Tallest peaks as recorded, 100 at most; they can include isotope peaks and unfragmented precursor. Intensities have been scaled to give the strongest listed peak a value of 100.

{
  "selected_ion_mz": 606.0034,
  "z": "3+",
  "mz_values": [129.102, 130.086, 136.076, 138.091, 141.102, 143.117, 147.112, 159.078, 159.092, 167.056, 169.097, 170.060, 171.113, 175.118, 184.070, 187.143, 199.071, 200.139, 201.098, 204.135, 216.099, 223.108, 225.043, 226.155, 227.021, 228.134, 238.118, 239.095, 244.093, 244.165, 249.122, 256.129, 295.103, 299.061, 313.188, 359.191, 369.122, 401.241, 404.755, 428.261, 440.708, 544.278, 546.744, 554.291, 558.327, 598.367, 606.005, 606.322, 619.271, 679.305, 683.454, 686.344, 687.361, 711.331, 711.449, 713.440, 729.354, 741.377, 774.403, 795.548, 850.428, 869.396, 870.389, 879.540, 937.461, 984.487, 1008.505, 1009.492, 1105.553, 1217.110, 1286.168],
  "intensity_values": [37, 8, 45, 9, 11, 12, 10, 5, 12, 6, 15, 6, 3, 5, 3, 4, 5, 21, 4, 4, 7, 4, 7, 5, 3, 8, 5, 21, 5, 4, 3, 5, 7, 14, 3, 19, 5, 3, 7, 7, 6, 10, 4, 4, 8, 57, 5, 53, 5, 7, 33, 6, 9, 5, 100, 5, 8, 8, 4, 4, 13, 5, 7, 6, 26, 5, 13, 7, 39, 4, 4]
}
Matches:
1) [Carbamidomethyl]-RITIGLPASYEAKPDK, 0.65
Observed mass: 1814.988 Da
Fragment assignments:
m/z 147.112: y1+
m/z 359.191: y3+
m/z 558.327: y5+
m/z 687.361: y6+
m/z 850.428: y7+
m/z 937.461: y8+
m/z 1008.505: y9+
m/z 1105.553: y10+
m/z 428.261: b3+
m/z 598.367: b5+
m/z 711.449: b6+
m/z 404.755: b7++
m/z 879.540: b8+
m/z 129.102: y1-H2O+
m/z 130.086: y1-NH3+
m/z 544.278: y10-H2O++
m/z 683.454: a6+
m/z 606.005: precursor+++
m/z 141.102: int(PA-CO)
m/z 143.117: int(IG-CO)
m/z 159.078: int(AS)
m/z 169.097: int(PA)
m/z 171.113: int(IG)
m/z 200.139: int(AK)
m/z 226.155: int(KP)
m/z 238.118: int(PAS-H2O)
m/z 256.129: int(PAS)
m/z 619.271: int(PASYEA)
m/z 136.076: imm. Y

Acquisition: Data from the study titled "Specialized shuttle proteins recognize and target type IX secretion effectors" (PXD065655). Organism of origin: Flavobacterium johnsoniae. Sample details: strain: CJ1827 (streptomycin-resistant derivative of ATCC 17061); material: cell lysate; medium: Casitone Yeast Extract (CYE); extract: anti-GFP co-immunoprecipitation after DSSO cross-linking. The peptides come from proteins digested with trypsin. The instrument in this experiment was Q Exactive Plus. Charge deconvolution was applied to those fragments whose charge was readable.